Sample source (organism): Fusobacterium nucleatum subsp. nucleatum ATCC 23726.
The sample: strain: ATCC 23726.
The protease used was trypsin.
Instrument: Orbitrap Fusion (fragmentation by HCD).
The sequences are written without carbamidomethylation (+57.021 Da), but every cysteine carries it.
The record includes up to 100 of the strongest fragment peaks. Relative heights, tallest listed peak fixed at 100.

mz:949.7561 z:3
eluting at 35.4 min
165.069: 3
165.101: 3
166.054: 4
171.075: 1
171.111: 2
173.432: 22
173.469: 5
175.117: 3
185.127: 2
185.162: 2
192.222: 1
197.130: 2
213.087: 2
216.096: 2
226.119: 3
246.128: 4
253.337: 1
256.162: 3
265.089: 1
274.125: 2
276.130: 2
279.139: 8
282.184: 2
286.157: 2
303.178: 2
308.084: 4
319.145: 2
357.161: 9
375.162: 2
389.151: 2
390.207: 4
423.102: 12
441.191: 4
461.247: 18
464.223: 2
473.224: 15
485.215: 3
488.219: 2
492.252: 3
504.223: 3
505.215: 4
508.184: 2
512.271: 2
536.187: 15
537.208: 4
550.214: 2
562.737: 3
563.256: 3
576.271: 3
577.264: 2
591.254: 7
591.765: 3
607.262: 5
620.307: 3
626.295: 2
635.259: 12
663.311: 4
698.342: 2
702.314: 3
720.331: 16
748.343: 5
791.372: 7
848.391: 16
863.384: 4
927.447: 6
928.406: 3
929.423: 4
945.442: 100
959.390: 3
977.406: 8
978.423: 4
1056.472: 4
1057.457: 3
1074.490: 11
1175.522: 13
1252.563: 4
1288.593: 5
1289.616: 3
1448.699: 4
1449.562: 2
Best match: M(ox)CDLVLDGGFGAFCLTEPGAGSDASAGR
Reliability: 99%
Formula: C118H183N33O43S3
Calculated monoisotopic mass: 2846.2310 Da
Intensity explained: 64%
Order not shown by the fragments: M1-D3, D7-G9, F10-C14, A26-G27
Explained peaks: 945.44 [y11] | 461.25 [y5] | 720.33 [y8] | 848.39 [y10] | 536.19 [b4] | 473.22 [y11^2] | 1175.52 [y13] | 423.10 [b3] | 635.26 [b5] | 1074.49 [y12] | 977.41 [b9] | 791.37 [y9] | 1288.59 [y14] | 748.34 [b6] | 607.26 [a5] | 390.21 [y4] | 663.31 [y7] | 1056.47 [y12-H2O] | 246.13 [int(CL-CO)] | 175.12 [y1] | 576.27 [y6] | 959.39 [b9-H2O] | 226.12 [int(PGA)] | 702.31 [y8-H2O] | 1057.46 [y12-NH3] | 928.41 [y11-NH3] | 464.22 [y11-H2O^2] | 303.18 [y3] | 488.22 [int(CDLV)] | 389.15 [int(CDL)] | 274.13 [int(CL)]